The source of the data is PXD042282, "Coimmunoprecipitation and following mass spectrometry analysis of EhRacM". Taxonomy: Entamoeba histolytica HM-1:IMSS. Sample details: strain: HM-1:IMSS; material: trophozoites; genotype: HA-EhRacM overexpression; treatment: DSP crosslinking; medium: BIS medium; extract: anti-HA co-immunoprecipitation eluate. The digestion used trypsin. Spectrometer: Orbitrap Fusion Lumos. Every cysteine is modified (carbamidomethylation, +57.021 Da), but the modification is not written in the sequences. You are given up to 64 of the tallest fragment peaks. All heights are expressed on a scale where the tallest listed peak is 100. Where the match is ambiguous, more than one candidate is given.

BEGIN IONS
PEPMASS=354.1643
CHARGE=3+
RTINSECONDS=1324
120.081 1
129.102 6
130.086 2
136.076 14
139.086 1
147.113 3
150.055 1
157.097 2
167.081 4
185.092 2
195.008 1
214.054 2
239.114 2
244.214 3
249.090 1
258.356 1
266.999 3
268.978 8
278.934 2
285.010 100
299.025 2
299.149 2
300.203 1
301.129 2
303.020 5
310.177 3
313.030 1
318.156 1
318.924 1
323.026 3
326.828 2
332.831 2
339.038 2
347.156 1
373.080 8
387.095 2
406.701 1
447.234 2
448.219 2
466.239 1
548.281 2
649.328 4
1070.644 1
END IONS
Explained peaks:
mz,ion
129.102,y1-H2O
130.086,y1-NH3
136.076,imm(Y)
147.113,y1
185.092,b2-CH4SO
249.090,b2
310.177,y2
332.831,parent-CH4SO+++
406.701,y6++
447.234,y3
548.281,y4
649.328,y5
Candidate: TM[Oxidation]YTTHYK
Assignment confidence: 99%
Mods: oxidation on M2 | Molecular formula: C47H69N11O15S | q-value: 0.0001 | From protein: Serine/threonine-protein phosphatase 2A 55 kDa regulatory subunit B (EHI_148170, C4LSY7) | Position in protein: 123-130 | Neutral mass: 1059.471 Da | Order taken from the database: T1-M2